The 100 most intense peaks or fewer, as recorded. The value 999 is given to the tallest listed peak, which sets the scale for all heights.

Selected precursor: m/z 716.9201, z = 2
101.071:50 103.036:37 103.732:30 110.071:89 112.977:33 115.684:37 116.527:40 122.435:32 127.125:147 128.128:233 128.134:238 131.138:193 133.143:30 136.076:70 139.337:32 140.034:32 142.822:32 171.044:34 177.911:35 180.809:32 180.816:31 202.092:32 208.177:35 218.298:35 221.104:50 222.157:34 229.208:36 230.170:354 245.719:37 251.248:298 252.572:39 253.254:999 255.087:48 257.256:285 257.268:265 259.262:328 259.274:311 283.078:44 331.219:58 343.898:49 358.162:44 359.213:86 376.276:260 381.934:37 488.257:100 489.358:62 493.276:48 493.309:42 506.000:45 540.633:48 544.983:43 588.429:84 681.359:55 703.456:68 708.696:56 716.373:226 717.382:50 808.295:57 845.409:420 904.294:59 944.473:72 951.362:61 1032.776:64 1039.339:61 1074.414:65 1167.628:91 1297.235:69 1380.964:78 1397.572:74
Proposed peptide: [TMT6plex]-EELEDVIK[TMT6plex] [0.98]
Mods: a TMT 6/10/11-plex tag on the N-terminus and a TMT 6/10/11-plex tag on K8
Theoretical neutral mass: 1431.8227 Da
Share of listed intensity explained: 32%
Backbone bonds with an ion: 6 of 7
Measured neutral mass: 1431.826 Da
Fragment assignments:
tag reporter	127.125
tag reporter	128.128
tag reporter	128.134
tag reporter	131.138
cleaved tag	230.170
a1	331.219
b1	359.213
y1	376.276
b2	488.257
y2	489.358
y3	588.429
y4	703.456
b5	845.409
b6	944.473

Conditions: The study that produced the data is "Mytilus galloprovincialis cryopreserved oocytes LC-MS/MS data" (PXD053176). Sample from Mytilus galloprovincialis. Digestion was done with trypsin. The instrument used was LTQ Orbitrap Elite.